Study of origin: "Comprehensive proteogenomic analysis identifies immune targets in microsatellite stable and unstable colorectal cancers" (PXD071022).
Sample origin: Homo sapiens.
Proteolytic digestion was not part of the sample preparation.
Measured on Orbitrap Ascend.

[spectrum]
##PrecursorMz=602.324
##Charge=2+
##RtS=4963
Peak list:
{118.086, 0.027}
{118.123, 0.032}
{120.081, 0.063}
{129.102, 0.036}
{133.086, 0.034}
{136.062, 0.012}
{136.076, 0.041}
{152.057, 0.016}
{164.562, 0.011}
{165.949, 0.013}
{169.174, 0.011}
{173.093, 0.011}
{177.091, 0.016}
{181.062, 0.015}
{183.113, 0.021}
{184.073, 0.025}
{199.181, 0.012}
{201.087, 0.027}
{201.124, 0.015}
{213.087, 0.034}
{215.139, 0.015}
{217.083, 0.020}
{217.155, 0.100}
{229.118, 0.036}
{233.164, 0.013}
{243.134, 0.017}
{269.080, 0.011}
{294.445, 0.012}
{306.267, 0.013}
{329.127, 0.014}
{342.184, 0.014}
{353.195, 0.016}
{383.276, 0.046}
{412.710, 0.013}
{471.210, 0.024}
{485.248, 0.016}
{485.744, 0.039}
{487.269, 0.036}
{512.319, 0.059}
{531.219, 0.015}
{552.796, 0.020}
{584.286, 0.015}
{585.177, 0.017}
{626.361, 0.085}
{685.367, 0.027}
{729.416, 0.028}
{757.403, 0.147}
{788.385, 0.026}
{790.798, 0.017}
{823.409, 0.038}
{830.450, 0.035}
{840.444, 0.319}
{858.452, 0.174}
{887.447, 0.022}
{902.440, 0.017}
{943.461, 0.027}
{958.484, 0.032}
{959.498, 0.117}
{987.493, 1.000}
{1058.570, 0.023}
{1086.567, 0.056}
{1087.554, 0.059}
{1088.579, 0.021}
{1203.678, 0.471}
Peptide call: RLLENMTEVV
ID confidence: very strong
Alternative assignments: none
Modifications: none | Intensity explained: 60% | Cleavages seen: 7 of 9 | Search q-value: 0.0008 | Protein: Pyridoxal-dependent decarboxylase domain-containing protein 1 (PDXDC1, Q6P996) | Organism: Homo sapiens | Observed mass: 1202.633 Da
Ions assigned:
118.086: y_1
217.155: y_2
383.276: b_3
512.319: b_4
626.361: b_5
757.403: b_6
858.452: b_7
987.493: b_8
1086.567: b_9
840.444: b_7-H2O
485.248: b_8-H2O++
830.450: a_7
959.498: a_8
1058.570: a_9
201.124: int. EV-CO
215.139: int. LE-CO
229.118: int. EV
243.134: int. LE